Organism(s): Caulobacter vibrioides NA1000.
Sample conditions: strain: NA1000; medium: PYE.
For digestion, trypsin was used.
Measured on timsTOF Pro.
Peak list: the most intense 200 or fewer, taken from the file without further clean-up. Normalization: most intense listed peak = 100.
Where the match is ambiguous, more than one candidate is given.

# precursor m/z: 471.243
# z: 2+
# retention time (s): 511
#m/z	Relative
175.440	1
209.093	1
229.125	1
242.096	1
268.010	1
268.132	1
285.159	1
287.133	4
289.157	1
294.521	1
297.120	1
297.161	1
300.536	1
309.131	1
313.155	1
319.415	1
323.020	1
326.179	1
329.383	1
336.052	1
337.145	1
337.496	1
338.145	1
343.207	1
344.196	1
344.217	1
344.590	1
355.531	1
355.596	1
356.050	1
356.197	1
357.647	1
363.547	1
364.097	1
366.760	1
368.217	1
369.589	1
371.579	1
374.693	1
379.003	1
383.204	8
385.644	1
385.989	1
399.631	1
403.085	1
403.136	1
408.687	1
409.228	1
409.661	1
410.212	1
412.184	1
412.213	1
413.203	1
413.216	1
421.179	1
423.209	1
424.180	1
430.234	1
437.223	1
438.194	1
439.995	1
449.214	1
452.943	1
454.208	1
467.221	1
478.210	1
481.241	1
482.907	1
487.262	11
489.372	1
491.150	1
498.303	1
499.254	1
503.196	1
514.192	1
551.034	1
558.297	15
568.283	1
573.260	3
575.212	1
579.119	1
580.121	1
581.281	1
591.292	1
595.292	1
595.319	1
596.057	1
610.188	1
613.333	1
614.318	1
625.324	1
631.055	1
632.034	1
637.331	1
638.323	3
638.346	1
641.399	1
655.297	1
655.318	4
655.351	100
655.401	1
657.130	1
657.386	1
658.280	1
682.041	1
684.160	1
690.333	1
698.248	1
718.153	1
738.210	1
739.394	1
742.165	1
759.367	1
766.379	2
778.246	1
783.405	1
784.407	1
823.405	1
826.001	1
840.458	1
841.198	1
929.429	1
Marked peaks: 343.21 [y3], 430.23 [y4], 487.26 [y5], 558.30 [y6], 655.35 [y7], 783.41 [y8], 287.13 [b3], 229.13 [y2-NH3], 326.18 [y3-NH3], 413.22 [y4-NH3], 637.33 [y7-H2O], 638.32 [y7-NH3], 766.38 [y8-NH3], 383.20 [y8-H2O 2+], 823.41 [y9-NH3], 438.19 [b5-NH3], 481.24 [int PAGSPA]
Top candidate: TGQPAGSPAR 90%
Theoretical neutral mass: 940.4726 Da | Explained intensity: 67% | Backbone bonds with an ion: 6 of 9 | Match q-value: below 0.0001 | Protein's organism: Caulobacter vibrioides